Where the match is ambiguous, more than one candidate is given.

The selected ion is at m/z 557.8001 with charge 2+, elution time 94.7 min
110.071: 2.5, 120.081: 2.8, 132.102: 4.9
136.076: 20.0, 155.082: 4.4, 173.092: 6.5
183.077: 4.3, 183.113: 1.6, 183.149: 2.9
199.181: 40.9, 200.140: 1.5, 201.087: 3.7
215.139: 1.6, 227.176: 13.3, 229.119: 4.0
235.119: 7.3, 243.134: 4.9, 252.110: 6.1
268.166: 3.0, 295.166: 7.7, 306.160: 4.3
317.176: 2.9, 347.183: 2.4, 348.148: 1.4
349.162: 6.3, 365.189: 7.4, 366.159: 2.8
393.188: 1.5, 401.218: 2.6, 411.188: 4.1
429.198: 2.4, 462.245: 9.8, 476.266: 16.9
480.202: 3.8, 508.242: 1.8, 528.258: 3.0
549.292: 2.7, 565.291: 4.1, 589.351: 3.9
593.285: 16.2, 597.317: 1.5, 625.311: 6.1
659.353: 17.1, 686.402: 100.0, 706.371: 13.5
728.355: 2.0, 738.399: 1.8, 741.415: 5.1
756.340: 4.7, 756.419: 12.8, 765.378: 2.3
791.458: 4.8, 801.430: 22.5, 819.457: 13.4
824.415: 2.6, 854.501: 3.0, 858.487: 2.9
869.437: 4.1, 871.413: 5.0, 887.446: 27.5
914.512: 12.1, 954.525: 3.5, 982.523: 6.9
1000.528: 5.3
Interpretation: EALDPLGIMR (prob. 0.99)
Modified residues: none
Precursor error: +0.4 ppm
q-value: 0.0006
Observed mass: 1113.586 Da
Ion assignments:
y(2)	306.16
y(4)	476.27
y(5)	589.35
y(6)	686.40
y(7)	801.43
y(7)^2	401.22
y(8)	914.51
b(2)	201.09
b(4)	429.20
b(2)-H2O	183.08
b(4)-H2O	411.19
b(5)-H2O	508.24
a(2)	173.09
precursor-NH3^2	549.29
int(PLG)	268.17

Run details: The origin of the sample is Homo sapiens. Experimental condition: material: primary tumor tissue (colon); clinical group: colorectal adenocarcinoma; extract: HLA class I peptides (W6/32 immunoprecipitation). The analysis was done without digesting the sample with a protease. The instrument used was Orbitrap Ascend.